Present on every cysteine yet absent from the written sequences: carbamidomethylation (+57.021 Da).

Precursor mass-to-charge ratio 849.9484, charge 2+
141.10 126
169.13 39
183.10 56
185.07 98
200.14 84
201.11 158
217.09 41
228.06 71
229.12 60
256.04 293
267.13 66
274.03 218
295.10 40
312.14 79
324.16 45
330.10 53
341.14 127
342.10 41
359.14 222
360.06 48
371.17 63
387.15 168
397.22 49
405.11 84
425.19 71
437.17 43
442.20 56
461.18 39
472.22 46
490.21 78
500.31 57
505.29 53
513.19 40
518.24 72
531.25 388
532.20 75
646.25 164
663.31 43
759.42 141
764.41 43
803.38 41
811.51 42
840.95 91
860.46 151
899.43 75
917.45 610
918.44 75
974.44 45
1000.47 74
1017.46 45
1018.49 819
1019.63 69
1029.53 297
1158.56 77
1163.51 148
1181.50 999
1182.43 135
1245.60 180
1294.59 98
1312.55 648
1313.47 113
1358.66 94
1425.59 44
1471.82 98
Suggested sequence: QVLLSEPEEAAALYR(+10), 0.90
Modifications: a heavy SILAC label on R15
Formula: C69[13C]6H121N15[15N]4O25
Precursor mass error: -2.4 ppm
Matched intensity: 16%
Protein match: Acylamino-acid-releasing enzyme (APEH, P13798)
Protein's organism: Homo sapiens
Interpreted peaks:
185.07 y(1)
200.14 a(2)
228.06 b(2)
324.16 b(3)-NH3
330.10 y(2)-H2O
341.14 b(3)
437.17 b(4)-NH3
461.18 y(3)
803.38 y(7)
840.95 prec-H2O^2
1029.53 y(9)
1158.56 y(10)
1245.60 y(11)
1358.66 y(12)
1471.82 y(13)

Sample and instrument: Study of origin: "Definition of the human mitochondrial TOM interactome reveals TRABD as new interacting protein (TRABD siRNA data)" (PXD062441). Source species: Homo sapiens. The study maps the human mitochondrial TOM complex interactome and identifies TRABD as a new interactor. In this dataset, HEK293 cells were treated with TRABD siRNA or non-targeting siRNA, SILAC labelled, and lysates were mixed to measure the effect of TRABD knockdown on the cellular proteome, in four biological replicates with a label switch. The sample: strain: HEK293 Flp-In T-REx; material: whole cell lysate; medium: SILAC DMEM high glucose with 10% dialyzed FBS; time: 72 h after siRNA transfection; silac mix: TRABD siRNA versus non-targeting siRNA. The digest was prepared with trypsin. The instrument in this experiment was Orbitrap Ascend; ions were fragmented by HCD. Expect fragment mass errors of up to 0.5 m/z.